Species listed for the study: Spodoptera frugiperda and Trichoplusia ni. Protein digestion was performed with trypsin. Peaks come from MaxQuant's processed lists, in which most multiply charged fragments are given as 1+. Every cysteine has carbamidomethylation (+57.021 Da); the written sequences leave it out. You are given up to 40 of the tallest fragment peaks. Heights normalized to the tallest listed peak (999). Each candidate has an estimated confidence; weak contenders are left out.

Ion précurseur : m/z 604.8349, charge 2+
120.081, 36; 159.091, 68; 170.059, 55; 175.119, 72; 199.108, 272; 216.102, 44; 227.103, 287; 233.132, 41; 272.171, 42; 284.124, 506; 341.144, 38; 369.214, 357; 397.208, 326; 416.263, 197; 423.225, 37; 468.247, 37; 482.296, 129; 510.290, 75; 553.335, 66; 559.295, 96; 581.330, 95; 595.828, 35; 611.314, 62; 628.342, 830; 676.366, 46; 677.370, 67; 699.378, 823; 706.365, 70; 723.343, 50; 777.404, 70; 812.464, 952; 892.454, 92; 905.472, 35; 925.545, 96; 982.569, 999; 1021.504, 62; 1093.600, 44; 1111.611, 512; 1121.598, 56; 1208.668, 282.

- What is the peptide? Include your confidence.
  PEGLLAPDQIR, secure, 99%

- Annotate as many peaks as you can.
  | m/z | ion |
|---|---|
| 175.119 | y1 |
| 416.263 | y3 |
| 628.342 | y5 |
| 699.378 | y6 |
| 812.464 | y7 |
| 925.545 | y8 |
| 982.569 | y9 |
| 1111.611 | y10 |
| 227.103 | b2 |
| 284.124 | b3 |
| 397.208 | b4 |
| 510.290 | b5 |
| 581.330 | b6 |
| 611.314 | y5-NH3 |
| 1093.600 | y10-H2O |
| 199.108 | a2 |
| 369.214 | a4 |
| 482.296 | a5 |
| 553.335 | a6 |
| 595.828 | precursor-H2O^2 |
| 1208.668 | precursor |
| 341.144 | internal PDQ |

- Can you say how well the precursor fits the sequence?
  Referenced to the computed m/z of 604.8353, the error is -0.7 ppm.

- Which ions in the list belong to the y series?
  y1, y3, y5, y6, y7, y8, y9 and y10.

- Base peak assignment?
  Ion: y9. m/z: 982.569. Corresponds to the last 9 residues (GLLAPDQIR), charge 1+.

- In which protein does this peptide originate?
  Pre-mRNA-processing factor 19 (LOC118267033, A0A2H1VX99, Spodoptera frugiperda), residues 191 to 201 (shared; other genes: 1).